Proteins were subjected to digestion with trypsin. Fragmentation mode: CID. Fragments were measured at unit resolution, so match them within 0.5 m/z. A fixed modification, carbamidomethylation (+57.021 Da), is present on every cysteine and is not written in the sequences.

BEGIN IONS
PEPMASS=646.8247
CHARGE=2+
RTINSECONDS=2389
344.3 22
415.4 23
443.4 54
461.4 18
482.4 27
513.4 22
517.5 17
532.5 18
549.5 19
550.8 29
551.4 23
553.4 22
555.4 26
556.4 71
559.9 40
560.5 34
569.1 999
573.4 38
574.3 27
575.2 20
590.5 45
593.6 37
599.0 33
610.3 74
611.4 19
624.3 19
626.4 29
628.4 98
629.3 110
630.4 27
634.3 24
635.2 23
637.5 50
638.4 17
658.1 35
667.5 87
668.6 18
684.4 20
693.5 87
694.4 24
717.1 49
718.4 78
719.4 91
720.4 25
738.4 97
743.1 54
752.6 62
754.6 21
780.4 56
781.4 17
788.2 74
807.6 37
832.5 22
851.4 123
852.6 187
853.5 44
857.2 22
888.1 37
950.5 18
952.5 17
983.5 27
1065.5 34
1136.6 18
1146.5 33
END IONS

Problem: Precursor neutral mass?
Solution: That works out to 1291.635 Da: (m/z − 1.00728) × 2.

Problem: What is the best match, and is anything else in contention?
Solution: {"GVPSTAINAFCR": "near certain"}

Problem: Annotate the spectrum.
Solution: 569.1: y10++; 851.4: y7; 667.5: y5; 780.4: y6; 626.4: b7; 482.4: y3; 553.4: y4; 513.4: b6; 668.6: y5 isotope; 781.4: y6 isotope

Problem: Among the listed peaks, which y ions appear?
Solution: y3, y4, y5, y6, y7 and y10.